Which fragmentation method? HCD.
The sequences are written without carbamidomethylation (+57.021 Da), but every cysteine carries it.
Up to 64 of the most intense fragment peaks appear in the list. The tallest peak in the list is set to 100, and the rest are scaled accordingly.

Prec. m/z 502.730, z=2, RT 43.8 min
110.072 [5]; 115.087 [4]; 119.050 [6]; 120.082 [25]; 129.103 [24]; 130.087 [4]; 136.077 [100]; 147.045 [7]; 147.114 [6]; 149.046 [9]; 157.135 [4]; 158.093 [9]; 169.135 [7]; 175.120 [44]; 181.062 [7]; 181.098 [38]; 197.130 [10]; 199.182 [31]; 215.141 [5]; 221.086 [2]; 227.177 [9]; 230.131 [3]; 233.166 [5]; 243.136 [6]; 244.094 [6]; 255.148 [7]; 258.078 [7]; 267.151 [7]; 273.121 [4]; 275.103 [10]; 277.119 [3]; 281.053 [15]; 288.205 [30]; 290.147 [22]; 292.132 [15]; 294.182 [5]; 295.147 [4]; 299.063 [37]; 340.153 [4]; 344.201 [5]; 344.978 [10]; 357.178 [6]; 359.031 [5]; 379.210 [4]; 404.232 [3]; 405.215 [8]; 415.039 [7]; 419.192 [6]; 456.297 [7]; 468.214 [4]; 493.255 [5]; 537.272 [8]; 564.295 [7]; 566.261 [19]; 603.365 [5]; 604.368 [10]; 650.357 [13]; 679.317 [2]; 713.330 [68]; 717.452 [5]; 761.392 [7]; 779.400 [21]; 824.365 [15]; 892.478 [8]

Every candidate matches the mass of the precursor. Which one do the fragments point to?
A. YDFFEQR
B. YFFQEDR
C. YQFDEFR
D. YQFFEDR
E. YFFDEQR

The answer is D. The number of matched b and y ions is 2 for A, 3 for B, 4 for C, 6 for D and 1 for E.

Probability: 99%
Interpreted peaks: 175.120: y(1); 290.147: y(2); 419.192: y(3); 566.261: y(4); 713.330: y(5); 292.132: b(2); 158.093: y(1)-NH3; 273.121: y(2)-NH3; 824.365: y(6)-NH3; 275.103: b(2)-NH3; 267.151: internal FF-CO; 277.119: internal FE; 295.147: internal FF; 120.082: imm. F; 136.077: imm. Y